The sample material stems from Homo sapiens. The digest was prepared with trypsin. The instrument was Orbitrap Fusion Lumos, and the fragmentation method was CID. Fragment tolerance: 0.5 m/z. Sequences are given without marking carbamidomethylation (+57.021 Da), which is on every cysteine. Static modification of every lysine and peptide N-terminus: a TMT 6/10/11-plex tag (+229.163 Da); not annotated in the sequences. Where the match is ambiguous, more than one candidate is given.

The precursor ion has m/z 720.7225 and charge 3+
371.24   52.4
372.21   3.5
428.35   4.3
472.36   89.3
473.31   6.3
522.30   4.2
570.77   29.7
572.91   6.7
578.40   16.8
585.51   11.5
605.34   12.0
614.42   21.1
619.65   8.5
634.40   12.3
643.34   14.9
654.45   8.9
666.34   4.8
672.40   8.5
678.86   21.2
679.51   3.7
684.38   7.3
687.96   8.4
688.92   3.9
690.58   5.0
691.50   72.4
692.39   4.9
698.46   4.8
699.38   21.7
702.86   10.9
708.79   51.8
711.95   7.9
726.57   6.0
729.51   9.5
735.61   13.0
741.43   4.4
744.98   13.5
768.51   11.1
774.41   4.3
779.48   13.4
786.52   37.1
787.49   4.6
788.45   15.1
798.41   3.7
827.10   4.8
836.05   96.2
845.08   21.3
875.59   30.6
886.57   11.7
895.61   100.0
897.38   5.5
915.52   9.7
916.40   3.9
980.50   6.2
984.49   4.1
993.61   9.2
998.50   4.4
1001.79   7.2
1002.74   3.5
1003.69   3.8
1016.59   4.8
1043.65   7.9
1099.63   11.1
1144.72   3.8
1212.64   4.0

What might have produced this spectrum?
NYALPSPATTEGGSLTPVR - secure

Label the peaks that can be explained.
371.24 y3 | 372.21 y3 isotope | 472.36 y4 | 473.31 y4 isotope | 572.91 b9^2 | 578.40 b3 | 585.51 y5 | 614.42 b10-18^2 | 634.40 y13-18^2 | 643.34 y13^2 | 654.45 y6-18 | 672.40 y6 | 687.96 b11^2 | 691.50 b4 | 692.39 b4 isotope | 729.51 y7 | 735.61 y15^2 | 744.98 b13^2 | 768.51 y8-18 | 779.48 b14-18^2 | 786.52 y8 | 787.49 y8 isotope | 788.45 b5 or b14^2 | 836.05 b15-18^2 | 845.08 b15^2 | 875.59 b6 | 886.57 b16-18^2 | 895.61 b16^2 | 915.52 y9 | 916.40 y9 isotope | 993.61 b18^2 | 1016.59 y10 | 1043.65 b8 | 1099.63 y11-18 | 1144.72 b9

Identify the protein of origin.
Regulatory-associated protein of mTOR (RPTOR, Q8N122), residues 691 to 709.

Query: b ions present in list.
b3, b4, b6, b8, b9, b11, b13, b15, b16 and b18.

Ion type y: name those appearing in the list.
y3, y4, y5, y6, y7, y8, y9, y10, y13 and y15.

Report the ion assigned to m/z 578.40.
m/z 578.40 is labelled b3, which refers to the first 3 residues (NYA), charge 1+.